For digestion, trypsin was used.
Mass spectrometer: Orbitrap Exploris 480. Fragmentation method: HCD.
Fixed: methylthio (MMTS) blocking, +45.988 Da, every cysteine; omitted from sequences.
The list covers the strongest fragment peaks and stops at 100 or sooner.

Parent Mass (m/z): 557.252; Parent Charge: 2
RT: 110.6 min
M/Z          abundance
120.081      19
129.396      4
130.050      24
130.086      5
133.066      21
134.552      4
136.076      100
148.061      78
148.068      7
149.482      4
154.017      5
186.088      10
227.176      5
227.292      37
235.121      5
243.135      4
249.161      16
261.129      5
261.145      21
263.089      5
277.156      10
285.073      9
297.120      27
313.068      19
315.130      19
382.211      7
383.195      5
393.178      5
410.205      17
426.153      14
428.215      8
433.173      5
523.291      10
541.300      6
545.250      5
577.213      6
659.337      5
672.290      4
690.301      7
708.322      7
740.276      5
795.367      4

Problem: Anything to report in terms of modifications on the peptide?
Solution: No, nothing to report.

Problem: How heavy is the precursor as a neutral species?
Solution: The neutral mass is 1112.489 Da, from (m/z − 1.00728) × 2.

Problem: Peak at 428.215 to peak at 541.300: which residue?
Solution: The distance between the peaks is 113.085, which fits the residue mass of leucine or isoleucine (L/I), 113.084.

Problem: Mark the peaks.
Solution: y(1) +E = 148.061, y(2) +I = 261.145, b(3) +EGQ = 315.130, b(4) +I = 428.215, b(5) +L = 541.300, b(6) +C = 690.301, y(1)-H2O = 130.050, y(2)-H2O = 243.135, b(3)-H2O = 297.120, b(4)-H2O = 410.205, b(5)-H2O = 523.291, b(6)-H2O = 672.290, int GQ = 186.088, int IL = 227.176, int YI-CO = 249.161, int LC = 263.089, int YI = 277.156, int CY-CO = 285.073, int CY = 313.068, int LCY = 426.153, Y immonium = 136.076

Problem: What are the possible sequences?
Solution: EGQILCYIE
Assignment confidence: 0.99